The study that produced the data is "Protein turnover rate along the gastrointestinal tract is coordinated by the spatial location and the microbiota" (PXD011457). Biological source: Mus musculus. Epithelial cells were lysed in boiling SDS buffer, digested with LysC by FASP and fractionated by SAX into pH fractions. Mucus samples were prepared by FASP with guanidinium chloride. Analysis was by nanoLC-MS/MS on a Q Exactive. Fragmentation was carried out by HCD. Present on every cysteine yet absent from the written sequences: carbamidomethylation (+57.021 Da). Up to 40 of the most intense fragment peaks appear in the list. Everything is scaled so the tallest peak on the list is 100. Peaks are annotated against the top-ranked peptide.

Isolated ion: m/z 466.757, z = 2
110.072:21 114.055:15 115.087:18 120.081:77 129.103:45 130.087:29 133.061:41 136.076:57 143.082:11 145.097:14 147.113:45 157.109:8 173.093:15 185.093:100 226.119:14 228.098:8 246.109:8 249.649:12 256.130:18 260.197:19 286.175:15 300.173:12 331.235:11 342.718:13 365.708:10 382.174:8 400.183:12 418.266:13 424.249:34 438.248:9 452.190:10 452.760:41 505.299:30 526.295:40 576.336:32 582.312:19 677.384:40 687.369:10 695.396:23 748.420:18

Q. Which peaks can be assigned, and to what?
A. 147.113 [y1 +K] | 260.197 [y2 +L] | 331.235 [y3 +A] | 418.266 [y4 +S] | 505.299 [y5 +S] | 576.336 [y6 +A] | 677.384 [y7 +T] | 748.420 [y8 +A] | 114.055 [b1 +[Acetyl]-A] | 185.093 [b2 +A] | 256.130 [b3 +A] | 129.103 [y1-H2O] | 130.087 [y1-NH3] | 365.708 [y8-H2O²⁺] | 228.098 [int(ASS-H2O)] | 246.109 [int(ASS)]

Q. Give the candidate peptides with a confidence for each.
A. [Acetyl]-AAATASSALK
Probability: 0.99
Alternatives: none in contention

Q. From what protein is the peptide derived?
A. Conserved oligomeric Golgi complex subunit 1 (Cog1, Q9Z160), residues 2 to 11; it is shared, with other genes numbering 1.

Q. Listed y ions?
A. y1, y2, y3, y4, y5, y6, y7 and y8.